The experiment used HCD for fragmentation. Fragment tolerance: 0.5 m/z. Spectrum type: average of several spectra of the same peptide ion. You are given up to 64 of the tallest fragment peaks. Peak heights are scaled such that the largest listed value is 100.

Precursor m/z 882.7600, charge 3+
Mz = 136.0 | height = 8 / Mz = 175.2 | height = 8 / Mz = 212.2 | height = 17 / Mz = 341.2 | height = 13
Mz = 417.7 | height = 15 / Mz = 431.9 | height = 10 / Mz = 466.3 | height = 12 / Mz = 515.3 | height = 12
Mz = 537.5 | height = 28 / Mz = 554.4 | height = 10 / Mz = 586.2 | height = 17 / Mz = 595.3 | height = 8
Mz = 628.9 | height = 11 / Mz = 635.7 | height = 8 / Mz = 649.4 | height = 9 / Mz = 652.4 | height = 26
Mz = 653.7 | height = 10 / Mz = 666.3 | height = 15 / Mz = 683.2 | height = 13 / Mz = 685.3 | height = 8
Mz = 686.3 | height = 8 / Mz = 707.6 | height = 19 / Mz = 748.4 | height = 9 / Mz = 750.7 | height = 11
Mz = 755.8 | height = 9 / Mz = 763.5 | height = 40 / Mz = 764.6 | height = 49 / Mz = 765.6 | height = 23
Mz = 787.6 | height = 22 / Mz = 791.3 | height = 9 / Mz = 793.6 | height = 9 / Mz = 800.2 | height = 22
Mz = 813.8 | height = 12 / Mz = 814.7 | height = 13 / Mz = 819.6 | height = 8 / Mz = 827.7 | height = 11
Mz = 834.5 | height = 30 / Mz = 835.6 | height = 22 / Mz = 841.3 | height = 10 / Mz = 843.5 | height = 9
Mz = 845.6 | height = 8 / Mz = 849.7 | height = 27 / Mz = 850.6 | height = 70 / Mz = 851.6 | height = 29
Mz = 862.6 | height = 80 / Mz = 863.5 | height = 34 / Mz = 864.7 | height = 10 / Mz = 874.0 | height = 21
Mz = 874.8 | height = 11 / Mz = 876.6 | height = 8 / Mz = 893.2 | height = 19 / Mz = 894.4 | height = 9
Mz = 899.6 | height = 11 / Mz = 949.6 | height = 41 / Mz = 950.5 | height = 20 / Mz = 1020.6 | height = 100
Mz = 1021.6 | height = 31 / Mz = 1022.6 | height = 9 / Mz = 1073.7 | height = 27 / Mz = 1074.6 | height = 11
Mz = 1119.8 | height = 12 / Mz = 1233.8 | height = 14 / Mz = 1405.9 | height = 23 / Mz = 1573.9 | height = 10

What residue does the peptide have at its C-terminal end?
Arginine, i.e. R.

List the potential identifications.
{"NEDRHPIPNPAGDNVAVSPAEYQR": 0.99}

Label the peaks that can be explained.
136.0  immonium Y
175.2  y1
341.2  b3-H2O
431.9  b7(2+)
466.3  y3
515.3  b4
537.5  b9(2+)
586.2  b10(2+)
595.3  y4
628.9  b18(3+)
649.4  y5-NH3
652.4  b5
707.6  b13(2+)
763.5  y6
764.6  b14(2+)
787.6  y15(2+)
849.7  b16(2+)
850.6  y7
851.6  y7+i
862.6  b7
863.5  b7+i
893.2  y17(2+)
949.6  y8
950.5  y8+i
1020.6  y9
1021.6  y9+i
1073.7  b9
1074.6  b9+i
1119.8  y10
1233.8  y11
1405.9  y13
1573.9  y15